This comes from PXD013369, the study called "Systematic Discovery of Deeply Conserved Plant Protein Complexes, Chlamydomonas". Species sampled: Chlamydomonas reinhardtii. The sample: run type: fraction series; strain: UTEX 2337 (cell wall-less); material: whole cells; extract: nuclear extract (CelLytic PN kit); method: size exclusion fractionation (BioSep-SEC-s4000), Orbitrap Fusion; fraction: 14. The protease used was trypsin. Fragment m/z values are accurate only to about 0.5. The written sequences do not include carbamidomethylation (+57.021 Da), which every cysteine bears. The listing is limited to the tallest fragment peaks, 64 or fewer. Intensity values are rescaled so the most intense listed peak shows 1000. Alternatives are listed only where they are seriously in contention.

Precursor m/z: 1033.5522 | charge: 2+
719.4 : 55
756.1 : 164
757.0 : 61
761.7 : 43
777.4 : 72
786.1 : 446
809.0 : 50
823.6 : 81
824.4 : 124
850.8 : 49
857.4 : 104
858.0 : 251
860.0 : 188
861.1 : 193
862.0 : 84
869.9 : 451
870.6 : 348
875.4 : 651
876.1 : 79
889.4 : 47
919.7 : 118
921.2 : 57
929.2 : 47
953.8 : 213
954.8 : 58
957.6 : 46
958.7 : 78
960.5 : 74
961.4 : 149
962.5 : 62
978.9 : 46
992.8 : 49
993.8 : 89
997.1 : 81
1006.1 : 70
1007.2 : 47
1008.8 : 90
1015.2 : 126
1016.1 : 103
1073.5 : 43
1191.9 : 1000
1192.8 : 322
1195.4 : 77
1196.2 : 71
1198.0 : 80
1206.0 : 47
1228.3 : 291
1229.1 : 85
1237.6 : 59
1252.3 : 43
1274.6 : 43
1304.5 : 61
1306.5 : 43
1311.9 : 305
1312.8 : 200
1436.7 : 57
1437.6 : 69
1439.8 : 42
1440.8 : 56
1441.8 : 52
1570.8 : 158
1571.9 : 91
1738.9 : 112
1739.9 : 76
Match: MPVPAPQANSLAEVQTITAK (prob. 0.90)
Mods: none; Molecular formula: C90H152N24O29S; Calculated mass: 2065.0878 Da; Precursor mass error: +1.0 ppm; Explained intensity: 21%; Bond coverage: 7 of 19; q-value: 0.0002
Fragment assignments: 869.9 -> y_17++ | 786.1 -> y_15++ | 861.1 -> y_17-H2O++ | 1570.8 -> y_15 | 919.7 -> y_18++ | 1738.9 -> y_17 | 1571.9 -> y_15 13C | 1739.9 -> y_17 13C | 960.5 -> y_9 | 1274.6 -> y_12 | 1073.5 -> y_10 | 1306.5 -> b_13